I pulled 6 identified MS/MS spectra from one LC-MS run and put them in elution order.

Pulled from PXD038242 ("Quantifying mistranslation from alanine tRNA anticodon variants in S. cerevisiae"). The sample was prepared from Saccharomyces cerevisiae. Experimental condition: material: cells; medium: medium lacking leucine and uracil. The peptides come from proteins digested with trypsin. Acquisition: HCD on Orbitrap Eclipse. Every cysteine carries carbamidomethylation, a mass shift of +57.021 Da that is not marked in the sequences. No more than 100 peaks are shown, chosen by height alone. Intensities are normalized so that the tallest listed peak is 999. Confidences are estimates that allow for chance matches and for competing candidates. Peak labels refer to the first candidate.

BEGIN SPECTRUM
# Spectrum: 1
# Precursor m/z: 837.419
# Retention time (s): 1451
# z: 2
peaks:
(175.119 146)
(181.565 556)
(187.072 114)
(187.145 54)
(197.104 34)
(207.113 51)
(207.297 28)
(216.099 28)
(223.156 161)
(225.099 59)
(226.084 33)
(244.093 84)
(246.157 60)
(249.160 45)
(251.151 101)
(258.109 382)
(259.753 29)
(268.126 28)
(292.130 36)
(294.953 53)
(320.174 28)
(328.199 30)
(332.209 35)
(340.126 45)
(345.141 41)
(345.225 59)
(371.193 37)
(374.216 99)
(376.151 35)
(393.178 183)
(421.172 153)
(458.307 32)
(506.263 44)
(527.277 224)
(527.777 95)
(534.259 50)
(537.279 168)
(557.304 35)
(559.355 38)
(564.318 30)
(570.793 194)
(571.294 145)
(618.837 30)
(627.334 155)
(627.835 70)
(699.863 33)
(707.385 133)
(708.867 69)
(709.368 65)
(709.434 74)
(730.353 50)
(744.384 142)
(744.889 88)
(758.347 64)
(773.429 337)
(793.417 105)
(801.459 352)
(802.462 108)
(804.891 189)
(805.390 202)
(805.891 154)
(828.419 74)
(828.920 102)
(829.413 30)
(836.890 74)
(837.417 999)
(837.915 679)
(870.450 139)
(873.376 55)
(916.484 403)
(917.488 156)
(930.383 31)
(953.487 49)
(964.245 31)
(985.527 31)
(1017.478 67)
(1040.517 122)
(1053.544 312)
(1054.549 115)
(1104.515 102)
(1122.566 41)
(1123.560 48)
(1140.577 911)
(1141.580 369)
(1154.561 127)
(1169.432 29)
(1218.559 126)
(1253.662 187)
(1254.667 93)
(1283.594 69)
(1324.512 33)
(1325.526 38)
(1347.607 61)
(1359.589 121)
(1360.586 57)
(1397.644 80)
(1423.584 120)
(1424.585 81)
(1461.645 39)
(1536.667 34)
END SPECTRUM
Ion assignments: 175.12: y1, 345.23: y2, 458.31: y3, 559.36: y4, 801.46: y7, 916.48: y8, 1053.54: y9, 527.28: y9++, 1140.58: y10, 570.79: y10++, 1253.66: y11, 627.33: y11++, 708.87: y12++, 744.38: y13++, 187.07: b2, 258.11: b3, 421.17: b4, 534.26: b5, 758.35: b7, 873.38: b8, 328.20: y2-NH3, 1122.57: y10-H2O, 1123.56: y10-NH3, 699.86: y12-H2O++, 393.18: a4, 506.26: a5, 730.35: a7, 828.42: precursor-H2O++, 837.42: precursor++, 197.10: SH-CO internal, 225.10: SH internal, 340.13: SHD internal, 527.78: y9++ 13C, 571.29: y10++ 13C, 627.84: y11++ 13C, 709.37: y12++ 13C, 744.89: y13++ 13C, 802.46: y7 13C, 828.92: precursor-H2O++ 13C, 837.92: precursor++ 13C, 917.49: y8 13C, 1054.55: y9 13C, 1141.58: y10 13C, 1254.67: y11 13C
Potential peptides:
- GEAYISHDGGQTIK[+42.0106]R - 99%
Modified residues: acetylation on K14
Taxon: Saccharomyces cerevisiae
Residues whose order the peaks leave open: G1-E2, G9-Q11

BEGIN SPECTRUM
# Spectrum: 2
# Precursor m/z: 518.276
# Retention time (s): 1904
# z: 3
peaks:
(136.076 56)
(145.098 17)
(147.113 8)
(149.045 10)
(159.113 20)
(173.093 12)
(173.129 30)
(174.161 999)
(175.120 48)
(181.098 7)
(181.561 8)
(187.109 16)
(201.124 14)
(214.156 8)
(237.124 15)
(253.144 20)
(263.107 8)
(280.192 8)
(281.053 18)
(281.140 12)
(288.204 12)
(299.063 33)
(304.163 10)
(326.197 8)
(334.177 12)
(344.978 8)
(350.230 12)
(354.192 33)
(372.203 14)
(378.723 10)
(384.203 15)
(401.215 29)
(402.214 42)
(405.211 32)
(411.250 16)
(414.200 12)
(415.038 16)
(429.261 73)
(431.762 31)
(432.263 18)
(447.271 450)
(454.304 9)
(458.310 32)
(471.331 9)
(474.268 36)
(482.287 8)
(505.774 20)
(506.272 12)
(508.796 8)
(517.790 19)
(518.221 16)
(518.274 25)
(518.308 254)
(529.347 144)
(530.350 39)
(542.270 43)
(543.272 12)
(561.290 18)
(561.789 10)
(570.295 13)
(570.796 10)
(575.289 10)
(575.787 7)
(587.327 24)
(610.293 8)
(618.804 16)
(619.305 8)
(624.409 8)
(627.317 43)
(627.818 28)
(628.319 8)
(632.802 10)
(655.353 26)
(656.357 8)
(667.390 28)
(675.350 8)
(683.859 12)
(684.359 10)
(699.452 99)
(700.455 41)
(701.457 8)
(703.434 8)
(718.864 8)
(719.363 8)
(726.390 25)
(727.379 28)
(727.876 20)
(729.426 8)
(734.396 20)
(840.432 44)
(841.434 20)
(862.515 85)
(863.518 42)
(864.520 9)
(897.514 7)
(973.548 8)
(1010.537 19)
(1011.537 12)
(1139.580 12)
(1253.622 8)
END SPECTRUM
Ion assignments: 175.12: y1, 304.16: y2, 405.21: y3, 542.27: y4, 655.35: y5, 726.39: y6, 840.43: y7, 1010.54: y8, 505.77: y8++, 1139.58: y9, 570.30: y9++, 1253.62: y10, 627.32: y10++, 683.86: y11++, 727.38: y12++, 187.11: b2, 561.29: y9-H2O++, 618.80: y10-NH3++, 675.35: y11-NH3++, 718.86: y12-NH3++, 159.11: a2, 518.27: precursor+++, 506.27: y8++ 13C, 543.27: y4 13C, 561.79: y9-H2O++ 13C, 570.80: y9++ 13C, 619.31: y10-NH3++ 13C, 627.82: y10++ 13C, 628.32: y10++ 13C2, 656.36: y5 13C, 684.36: y11++ 13C, 719.36: y12-NH3++ 13C, 727.88: y12++ 13C, 841.43: y7 13C, 1011.54: y8 13C
Potential peptides:
- VSLNEK[+42.0106]NALHTER - 90%
Modified residues: acetylation on K6
Taxon: Saccharomyces cerevisiae
Residues whose order the peaks leave open: none

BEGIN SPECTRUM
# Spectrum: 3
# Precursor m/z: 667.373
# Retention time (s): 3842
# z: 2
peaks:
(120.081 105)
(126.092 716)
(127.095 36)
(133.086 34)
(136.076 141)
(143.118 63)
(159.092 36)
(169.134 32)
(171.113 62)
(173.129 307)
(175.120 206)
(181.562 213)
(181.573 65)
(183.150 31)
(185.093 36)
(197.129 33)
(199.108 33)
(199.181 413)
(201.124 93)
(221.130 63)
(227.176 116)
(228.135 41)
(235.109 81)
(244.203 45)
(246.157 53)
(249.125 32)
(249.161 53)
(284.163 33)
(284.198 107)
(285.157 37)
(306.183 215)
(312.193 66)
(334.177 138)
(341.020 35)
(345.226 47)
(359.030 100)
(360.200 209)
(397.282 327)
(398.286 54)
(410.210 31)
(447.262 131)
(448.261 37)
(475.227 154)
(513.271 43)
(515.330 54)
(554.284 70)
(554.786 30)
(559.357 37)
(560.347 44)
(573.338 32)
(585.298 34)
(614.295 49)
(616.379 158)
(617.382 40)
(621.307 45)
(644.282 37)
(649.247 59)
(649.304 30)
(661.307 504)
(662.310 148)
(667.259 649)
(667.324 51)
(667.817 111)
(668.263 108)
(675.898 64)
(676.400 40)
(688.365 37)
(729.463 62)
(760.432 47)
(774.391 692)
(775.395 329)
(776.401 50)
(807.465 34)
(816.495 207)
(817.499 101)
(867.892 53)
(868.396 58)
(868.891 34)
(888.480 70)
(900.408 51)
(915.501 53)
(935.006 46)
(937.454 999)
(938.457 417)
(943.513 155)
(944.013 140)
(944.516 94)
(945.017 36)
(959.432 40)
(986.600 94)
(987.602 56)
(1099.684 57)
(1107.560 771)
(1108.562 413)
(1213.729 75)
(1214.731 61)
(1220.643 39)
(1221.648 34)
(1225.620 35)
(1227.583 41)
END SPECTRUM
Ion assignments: 175.12: y1, 246.16: y2, 360.20: y3, 475.23: y4, 661.31: y5, 774.39: y6, 937.45: y7, 1107.56: y8, 554.28: y8++, 1220.64: y9, 227.18: b2, 397.28: b3, 560.35: b4, 644.28: y5-NH3, 199.18: a2, 284.20: IK[+42.0106] internal, 306.18: K[+42.0106]Y-CO internal, 334.18: K[+42.0106]Y internal, 447.26: IK[+42.0106]Y internal, 126.09: imm K(ac)-NH3, 136.08: imm Y, 143.12: imm K(ac), 159.09: imm W, 127.10: imm K(ac)-NH3 13C, 398.29: b3 13C, 448.26: IK[+42.0106]Y internal 13C, 554.79: y8++ 13C, 662.31: y5 13C, 775.40: y6 13C, 776.40: y6 13C2, 938.46: y7 13C, 1108.56: y8 13C, 1221.65: y9 13C
Potential peptides:
- LIK[+42.0106]YLWDNAR - 99%
Modified residues: acetylation on K3
Taxon: Saccharomyces cerevisiae
Residues whose order the peaks leave open: none

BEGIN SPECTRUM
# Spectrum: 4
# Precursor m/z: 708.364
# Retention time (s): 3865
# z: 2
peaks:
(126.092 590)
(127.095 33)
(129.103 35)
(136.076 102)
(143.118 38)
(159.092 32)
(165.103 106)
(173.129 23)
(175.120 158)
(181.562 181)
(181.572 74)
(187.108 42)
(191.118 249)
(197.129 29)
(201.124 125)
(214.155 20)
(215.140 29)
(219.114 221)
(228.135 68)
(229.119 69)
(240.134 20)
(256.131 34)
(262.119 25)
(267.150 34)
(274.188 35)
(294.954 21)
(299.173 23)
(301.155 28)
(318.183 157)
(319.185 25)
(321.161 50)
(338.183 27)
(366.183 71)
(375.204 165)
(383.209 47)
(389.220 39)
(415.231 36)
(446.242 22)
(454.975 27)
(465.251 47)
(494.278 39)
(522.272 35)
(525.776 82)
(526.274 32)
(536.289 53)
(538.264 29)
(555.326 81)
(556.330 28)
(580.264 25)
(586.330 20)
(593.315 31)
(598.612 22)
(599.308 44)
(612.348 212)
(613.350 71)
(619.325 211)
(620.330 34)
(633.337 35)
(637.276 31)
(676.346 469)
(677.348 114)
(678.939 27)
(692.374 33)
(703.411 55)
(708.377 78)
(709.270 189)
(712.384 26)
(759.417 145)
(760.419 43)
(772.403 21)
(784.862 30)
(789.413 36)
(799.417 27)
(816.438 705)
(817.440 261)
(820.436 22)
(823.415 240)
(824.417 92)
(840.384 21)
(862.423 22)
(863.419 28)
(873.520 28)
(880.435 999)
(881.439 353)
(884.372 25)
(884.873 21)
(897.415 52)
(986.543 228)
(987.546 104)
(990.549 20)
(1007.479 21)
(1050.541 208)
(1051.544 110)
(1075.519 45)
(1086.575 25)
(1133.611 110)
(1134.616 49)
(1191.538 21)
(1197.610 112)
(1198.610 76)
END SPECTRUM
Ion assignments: 175.12: y1, 274.19: y2, 522.27: y4, 619.33: y5, 676.35: y6, 823.42: y7, 880.44: y8, 1050.54: y9, 525.78: y9++, 1197.61: y10, 599.31: y10++, 219.11: b2, 366.18: b3, 536.29: b4, 593.32: b5, 555.33: y5-CH4SO, 612.35: y6-CH4SO, 759.42: y7-CH4SO, 816.44: y8-CH4SO, 862.42: y8-H2O, 986.54: y9-CH4SO, 1133.61: y10-CH4SO, 191.12: a2, 338.18: a3, 228.14: K[+42.0106]G internal, 256.13: GPT internal, 262.12: GFG internal, 318.18: FK[+42.0106] internal, 375.20: FK[+42.0106]G internal, 465.25: FFK[+42.0106] internal, 126.09: imm K(ac)-NH3, 143.12: imm K(ac), 127.10: imm K(ac)-NH3 13C, 319.19: FK[+42.0106] internal 13C, 526.27: y9++ 13C, 556.33: y5-CH4SO 13C, 613.35: y6-CH4SO 13C, 620.33: y5 13C, 677.35: y6 13C, 760.42: y7-CH4SO 13C, 817.44: y8-CH4SO 13C, 824.42: y7 13C, 881.44: y8 13C, 987.55: y9-CH4SO 13C, 1051.54: y9 13C, 1134.62: y10-CH4SO 13C, 1198.61: y10 13C
Potential peptides:
- AFFK[+42.0106]GFGPTM[+15.9949]VR - 99%
Modified residues: acetylation on K4 and oxidation on M10
Taxon: Saccharomyces cerevisiae
Residues whose order the peaks leave open: A1-F2, T9-M10

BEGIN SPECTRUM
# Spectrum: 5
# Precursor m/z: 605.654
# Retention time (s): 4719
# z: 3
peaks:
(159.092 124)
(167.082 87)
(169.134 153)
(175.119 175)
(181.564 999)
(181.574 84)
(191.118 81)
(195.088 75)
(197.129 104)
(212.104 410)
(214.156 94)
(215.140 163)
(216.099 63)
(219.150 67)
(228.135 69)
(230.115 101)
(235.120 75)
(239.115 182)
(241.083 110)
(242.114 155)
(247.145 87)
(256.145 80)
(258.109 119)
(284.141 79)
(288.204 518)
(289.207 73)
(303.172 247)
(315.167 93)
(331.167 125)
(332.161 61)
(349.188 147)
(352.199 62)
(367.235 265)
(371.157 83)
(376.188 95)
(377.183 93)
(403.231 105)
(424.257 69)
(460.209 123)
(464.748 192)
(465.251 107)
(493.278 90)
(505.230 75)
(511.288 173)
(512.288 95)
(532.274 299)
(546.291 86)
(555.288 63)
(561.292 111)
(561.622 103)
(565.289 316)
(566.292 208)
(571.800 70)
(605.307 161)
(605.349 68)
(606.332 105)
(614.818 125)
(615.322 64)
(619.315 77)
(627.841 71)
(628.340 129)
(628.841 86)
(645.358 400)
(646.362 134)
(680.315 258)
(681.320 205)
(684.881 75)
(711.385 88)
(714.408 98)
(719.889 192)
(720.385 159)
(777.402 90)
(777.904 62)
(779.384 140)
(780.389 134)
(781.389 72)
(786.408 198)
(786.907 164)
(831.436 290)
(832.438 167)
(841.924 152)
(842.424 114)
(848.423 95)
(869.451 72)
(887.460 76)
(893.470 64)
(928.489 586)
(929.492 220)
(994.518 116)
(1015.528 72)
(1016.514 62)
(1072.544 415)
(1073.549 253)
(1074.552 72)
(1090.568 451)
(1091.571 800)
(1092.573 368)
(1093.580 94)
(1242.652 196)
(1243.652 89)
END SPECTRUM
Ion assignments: 175.12: y1, 288.20: y2, 403.23: y3, 532.27: y4, 645.36: y5, 831.44: y6, 928.49: y7, 464.75: y7++, 1015.53: y8, 1072.54: y9, 1242.65: y10, 719.89: y12++, 230.12: b3, 377.18: b4, 887.46: b9, 212.10: b3-H2O, 555.29: b6-H2O, 869.45: b9-H2O, 349.19: a4, 242.11: GSP internal, 315.17: K[+42.0106]GS internal, 367.24: PVK[+42.0106] internal, 424.26: PVK[+42.0106]G internal, 511.29: PVK[+42.0106]GS internal, 159.09: imm W, 289.21: y2 13C, 465.25: y7++ 13C, 512.29: PVK[+42.0106]GS internal 13C, 646.36: y5 13C, 720.39: y12++ 13C, 832.44: y6 13C, 929.49: y7 13C, 1073.55: y9 13C, 1074.55: y9 13C2, 1243.65: y10 13C
Potential peptides:
- ASAFPVK[+42.0106]GSPWIEDLR - 99%
Modified residues: acetylation on K7
Taxon: Saccharomyces cerevisiae
Residues whose order the peaks leave open: A1-A3, P5-V6

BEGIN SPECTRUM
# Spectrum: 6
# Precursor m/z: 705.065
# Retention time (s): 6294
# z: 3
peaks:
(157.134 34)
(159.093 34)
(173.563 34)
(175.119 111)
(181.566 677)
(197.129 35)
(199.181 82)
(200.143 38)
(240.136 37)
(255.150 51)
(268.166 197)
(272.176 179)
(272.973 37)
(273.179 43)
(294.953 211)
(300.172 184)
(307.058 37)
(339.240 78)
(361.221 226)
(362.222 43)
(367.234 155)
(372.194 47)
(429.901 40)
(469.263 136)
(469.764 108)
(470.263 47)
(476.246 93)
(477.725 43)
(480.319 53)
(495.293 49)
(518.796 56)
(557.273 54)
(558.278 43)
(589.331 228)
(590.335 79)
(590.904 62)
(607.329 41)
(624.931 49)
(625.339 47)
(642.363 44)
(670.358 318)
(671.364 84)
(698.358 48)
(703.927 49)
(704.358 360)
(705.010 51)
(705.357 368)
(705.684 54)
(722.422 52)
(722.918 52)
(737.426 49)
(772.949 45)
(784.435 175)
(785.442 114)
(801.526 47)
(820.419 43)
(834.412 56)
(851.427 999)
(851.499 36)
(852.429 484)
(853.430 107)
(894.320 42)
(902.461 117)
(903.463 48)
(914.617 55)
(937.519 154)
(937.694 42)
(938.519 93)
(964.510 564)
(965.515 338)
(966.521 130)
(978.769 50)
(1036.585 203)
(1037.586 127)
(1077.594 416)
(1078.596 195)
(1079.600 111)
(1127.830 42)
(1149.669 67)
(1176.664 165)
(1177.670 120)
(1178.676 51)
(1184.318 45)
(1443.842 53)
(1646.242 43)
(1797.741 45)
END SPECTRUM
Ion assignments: 175.12: y1, 361.22: y3, 476.25: y4, 589.33: y5, 851.43: y7, 964.51: y8, 1077.59: y9, 1176.66: y10, 722.42: y12++, 300.17: b2, 670.36: b6, 937.52: b8, 469.26: b8++, 1036.59: b9, 518.80: b9++, 1149.67: b10, 272.18: a2, 642.36: a6, 268.17: PK[+42.0106] internal, 367.23: PK[+42.0106]V internal, 480.32: PK[+42.0106]VI internal, 159.09: imm W, 273.18: a2 13C, 362.22: y3 13C, 469.76: b8++ 13C, 470.26: b8++ 13C2, 590.34: y5 13C, 671.36: b6 13C, 722.92: y12++ 13C, 852.43: y7 13C, 853.43: y7 13C2, 938.52: b8 13C, 965.52: y8 13C, 966.52: y8 13C2, 1037.59: b9 13C, 1078.60: y9 13C, 1079.60: y9 13C2, 1177.67: y10 13C, 1178.68: y10 13C2
Potential peptides:
- WLIEGAPK[+42.0106]VILFDLDSVR - 99%
Modified residues: acetylation on K8
Taxon: Saccharomyces cerevisiae
Residues whose order the peaks leave open: W1-L2, I3-A6, P7-K8, F12-D13, S16-V17